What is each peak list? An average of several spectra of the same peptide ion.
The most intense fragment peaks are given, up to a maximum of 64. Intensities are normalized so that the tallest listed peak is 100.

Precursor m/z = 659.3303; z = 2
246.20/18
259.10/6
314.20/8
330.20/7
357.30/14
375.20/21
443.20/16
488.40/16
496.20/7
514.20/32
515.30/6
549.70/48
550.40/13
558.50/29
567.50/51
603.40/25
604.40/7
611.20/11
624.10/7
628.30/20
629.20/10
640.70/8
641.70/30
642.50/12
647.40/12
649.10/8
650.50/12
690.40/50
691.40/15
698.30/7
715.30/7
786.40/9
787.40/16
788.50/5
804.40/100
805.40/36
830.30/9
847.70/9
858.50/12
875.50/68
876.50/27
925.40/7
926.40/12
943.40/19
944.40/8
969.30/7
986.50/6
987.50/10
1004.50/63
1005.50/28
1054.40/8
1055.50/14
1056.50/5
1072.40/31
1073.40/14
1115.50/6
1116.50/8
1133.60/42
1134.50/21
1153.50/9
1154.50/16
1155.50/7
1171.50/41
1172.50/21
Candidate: ALEEANSDLEVK
Probability correct: 99%
PTMs: none | Chemical formula: C55H92N14O23 | Bond coverage: 11 of 11 | Protein match: Keratin, type I cytoskeletal 14 (Krt14, Q6IFV1) | Organism: Rattus norvegicus | Residues whose order the peaks leave open: none
Matched peaks: y2 +VK (246.20), y3 +E (375.20), y4 +L (488.40), y5 +D (603.40), y6 +S (690.40), y7 +N (804.40), y8 +A (875.50), y9 +E (1004.50), y10 +E (1133.60), y10^2 (567.50), y11^2 +L (624.10), b3 +ALE (314.20), b4 +E (443.20), b5 +A (514.20), b6 +N (628.30), b7 +S (715.30), b8 +D (830.30), b9 +L (943.40), b10 +E (1072.40), b11 +V (1171.50), y3-H2O (357.30), y7-H2O (786.40), y7-NH3 (787.40), y9-H2O (986.50), y9-NH3 (987.50), y10-H2O (1115.50), y10-NH3 (1116.50), b5-H2O (496.20), b6-NH3 (611.20), b7-NH3 (698.30), b9-H2O (925.40), b9-NH3 (926.40), b10-H2O (1054.40), b10-NH3 (1055.50), b11-H2O (1153.50), b11-NH3 (1154.50), precursor-H2O^2 (650.50), b5 13C (515.30), y5 13C (604.40), b6 13C (629.20), y6 13C (691.40), y7-NH3 13C (788.50), y7 13C (805.40), y8 13C (876.50), b9 13C (944.40), y9 13C (1005.50), b10-NH3 13C (1056.50), b10 13C (1073.40), y10 13C (1134.50), b11-NH3 13C (1155.50), b11 13C (1172.50)

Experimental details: Derived from Rattus norvegicus. MS2 fragmentation method: CID. Low-resolution MS/MS; allow 0.5 m/z on fragment masses.